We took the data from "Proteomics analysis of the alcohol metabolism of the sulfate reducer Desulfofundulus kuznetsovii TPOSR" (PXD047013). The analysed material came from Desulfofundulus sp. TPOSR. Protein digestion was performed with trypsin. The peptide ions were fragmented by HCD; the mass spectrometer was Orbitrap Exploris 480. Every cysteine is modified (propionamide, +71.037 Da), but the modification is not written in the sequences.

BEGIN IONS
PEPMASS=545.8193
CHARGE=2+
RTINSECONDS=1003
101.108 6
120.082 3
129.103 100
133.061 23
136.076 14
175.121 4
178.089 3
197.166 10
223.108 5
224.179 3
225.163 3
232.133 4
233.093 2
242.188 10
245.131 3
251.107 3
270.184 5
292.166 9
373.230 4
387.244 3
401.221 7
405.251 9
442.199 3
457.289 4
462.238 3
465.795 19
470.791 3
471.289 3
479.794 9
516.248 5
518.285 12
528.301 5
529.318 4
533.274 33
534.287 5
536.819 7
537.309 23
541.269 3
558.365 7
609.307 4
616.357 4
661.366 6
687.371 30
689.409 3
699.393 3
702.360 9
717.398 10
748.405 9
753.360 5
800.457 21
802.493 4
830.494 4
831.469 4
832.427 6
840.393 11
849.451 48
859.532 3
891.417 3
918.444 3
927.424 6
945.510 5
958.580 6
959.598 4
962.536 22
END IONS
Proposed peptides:
- KLTSKPFGVN, 99%
Modified residues: none
Molecular formula: C50H83N13O14
Intensity explained: 42%
From protein: Probable nitronate monooxygenase (SAMN02745219_01236, A0A1M6EL38)
Observed mass: 1089.624 Da
Peak labels: 133.061 y(1) | 232.133 y(2) | 533.274 y(5) | 661.366 y(6) | 748.405 y(7) | 849.451 y(8) | 962.536 y(9) | 242.188 b(2) | 558.365 b(5) | 802.493 b(7) | 958.580 b(9) | 479.794 b(9)++ | 516.248 y(5)-NH3 | 832.427 y(8)-NH3 | 945.510 y(9)-NH3 | 224.179 b(2)-H2O | 225.163 b(2)-NH3 | 470.791 b(9)-H2O++ | 101.108 a(1) | 536.819 p-H2O++ | 537.309 p-NH3++ | 245.131 internal PF | 401.221 internal PFGV | 120.082 Imm-F | 471.289 b(9)-H2O++ 13C